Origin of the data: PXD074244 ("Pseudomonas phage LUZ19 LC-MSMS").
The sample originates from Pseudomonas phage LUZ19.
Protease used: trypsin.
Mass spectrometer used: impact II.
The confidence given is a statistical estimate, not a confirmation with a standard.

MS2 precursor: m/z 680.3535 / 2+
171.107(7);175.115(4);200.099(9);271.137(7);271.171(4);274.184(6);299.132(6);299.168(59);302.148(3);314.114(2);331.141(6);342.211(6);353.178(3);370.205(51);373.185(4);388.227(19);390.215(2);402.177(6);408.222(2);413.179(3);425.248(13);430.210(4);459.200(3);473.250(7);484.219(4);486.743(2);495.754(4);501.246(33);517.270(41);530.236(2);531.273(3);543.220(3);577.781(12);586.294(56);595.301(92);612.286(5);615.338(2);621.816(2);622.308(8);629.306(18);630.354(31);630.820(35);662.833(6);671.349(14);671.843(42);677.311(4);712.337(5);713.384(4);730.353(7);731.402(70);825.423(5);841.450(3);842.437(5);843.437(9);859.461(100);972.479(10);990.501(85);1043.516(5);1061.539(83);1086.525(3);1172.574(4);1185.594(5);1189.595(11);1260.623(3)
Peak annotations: 274.184 [y2] | 388.227 [y3] | 517.270 [y4] | 630.354 [y5] | 731.402 [y6] | 859.461 [y7] | 990.501 [y8] | 495.754 [y8^2] | 1061.539 [y9] | 531.273 [y9^2] | 1189.595 [y10] | 595.301 [y10^2] | 1260.623 [y11] | 630.820 [y11^2] | 299.168 [b3] | 370.205 [b4] | 501.246 [b5] | 629.306 [b6] | 730.353 [b7] | 843.437 [b8] | 972.479 [b9] | 1086.525 [b10] | 1185.594 [b11] | 841.450 [y7-H2O] | 842.437 [y7-NH3] | 1172.574 [y10-NH3] | 586.294 [y10-H2O^2] | 621.816 [y11-H2O^2] | 622.308 [y11-NH3^2] | 353.178 [b4-NH3] | 484.219 [b5-NH3] | 712.337 [b7-H2O] | 825.423 [b8-H2O] | 342.211 [a4] | 473.250 [a5] | 671.349 [prec-H2O^2] | 671.843 [prec-NH3^2] | 271.137 [int. AQA] | 331.141 [int. QAM] | 402.177 [int. AQAM] | 459.200 [int. QAMQ]
First choice: VAQAMQTLENVR, probability 0.99
Formula: C56H98N18O19S
Calculated mass: 1358.6976 Da
Precursor mass error: -3.8 ppm
Share of listed intensity explained: 90%
Cleavages seen: 11 of 11
Source protein: Internal virion protein (gp37, A9J7C5)
Location: 448-459
Organism: Pseudomonas phage
Measured neutral mass: 1358.692 Da